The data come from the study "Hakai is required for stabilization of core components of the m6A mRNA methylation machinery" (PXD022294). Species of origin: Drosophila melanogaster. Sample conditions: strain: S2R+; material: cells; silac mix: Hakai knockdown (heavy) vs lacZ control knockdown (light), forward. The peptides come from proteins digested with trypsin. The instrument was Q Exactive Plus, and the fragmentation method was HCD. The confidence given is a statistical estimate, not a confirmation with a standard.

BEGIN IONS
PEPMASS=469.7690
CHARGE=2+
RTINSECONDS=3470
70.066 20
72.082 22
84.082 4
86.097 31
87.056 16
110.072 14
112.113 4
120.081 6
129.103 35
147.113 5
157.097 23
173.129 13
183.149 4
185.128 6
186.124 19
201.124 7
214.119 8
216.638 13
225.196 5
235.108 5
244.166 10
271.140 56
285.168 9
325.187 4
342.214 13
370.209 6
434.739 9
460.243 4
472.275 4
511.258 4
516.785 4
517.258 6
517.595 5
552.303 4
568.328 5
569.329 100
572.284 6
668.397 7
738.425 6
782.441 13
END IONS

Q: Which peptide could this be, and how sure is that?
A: GVNVPSLSR[+10.0083]
How sure: 99%
Other contenders: -

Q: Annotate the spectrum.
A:
imm(P)	70.066
imm(V)	72.082
imm(L/I)	86.097
imm(N)	87.056
a2	129.103
b2	157.097
SL-CO internal	173.129
y1	185.128
VN-CO internal	186.124
SL internal	201.124
VN internal	214.119
b3	271.140
y5++	285.168
a4	342.214
b4	370.209
y4	472.275
y5-NH3	552.303
y5	569.329
y6	668.397
y7	782.441

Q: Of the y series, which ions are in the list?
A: y1, y4, y5, y6 and y7.

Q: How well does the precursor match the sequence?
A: Theoretical m/z 469.7683; mass error +1.5 ppm.

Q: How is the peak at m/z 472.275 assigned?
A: At m/z 472.275: y4, corresponding to the last 4 residues (SLSR), charge 1+.